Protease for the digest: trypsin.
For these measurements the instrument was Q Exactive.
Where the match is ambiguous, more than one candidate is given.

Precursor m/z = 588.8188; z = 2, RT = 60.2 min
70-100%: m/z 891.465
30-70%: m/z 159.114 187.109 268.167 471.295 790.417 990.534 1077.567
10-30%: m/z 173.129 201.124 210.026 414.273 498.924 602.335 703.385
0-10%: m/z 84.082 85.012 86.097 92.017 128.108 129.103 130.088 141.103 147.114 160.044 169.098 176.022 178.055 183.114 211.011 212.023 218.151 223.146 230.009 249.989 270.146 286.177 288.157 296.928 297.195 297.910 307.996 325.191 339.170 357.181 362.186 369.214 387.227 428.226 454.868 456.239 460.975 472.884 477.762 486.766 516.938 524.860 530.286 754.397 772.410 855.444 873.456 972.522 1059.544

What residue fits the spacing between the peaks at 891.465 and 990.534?
Delta = 99.069; match: valine (V) (residue mass 99.068).

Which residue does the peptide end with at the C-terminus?
That is lysine (K).

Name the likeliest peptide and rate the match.
  VSVTSTMGPGLK: 0.99

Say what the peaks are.
84.08 → immonium K-NH3
86.10 → immonium L/I
129.10 → y(1)-H2O
130.09 → y(1)-NH3
147.11 → y(1)
159.11 → a(2)
169.10 → b(2)-H2O
173.13 → int. VT-CO
183.11 → int. VT-H2O
187.11 → b(2)
201.12 → int. VT
268.17 → b(3)-H2O
270.15 → int. SVT-H2O
286.18 → b(3)
288.16 → int. SVT
325.19 → int. GPGL
369.21 → b(4)-H2O
387.23 → b(4)
414.27 → y(4)
471.30 → y(5)
486.77 → y(10)-H2O 2+
530.29 → y(11)-H2O 2+
602.34 → y(6)
703.39 → y(7)
772.41 → y(8)-H2O
790.42 → y(8)
873.46 → y(9)-H2O
891.47 → y(9)
972.52 → y(10)-H2O
990.53 → y(10)
1077.57 → y(11)

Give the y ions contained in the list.
y1, y4, y5, y6, y7, y8, y9, y10 and y11.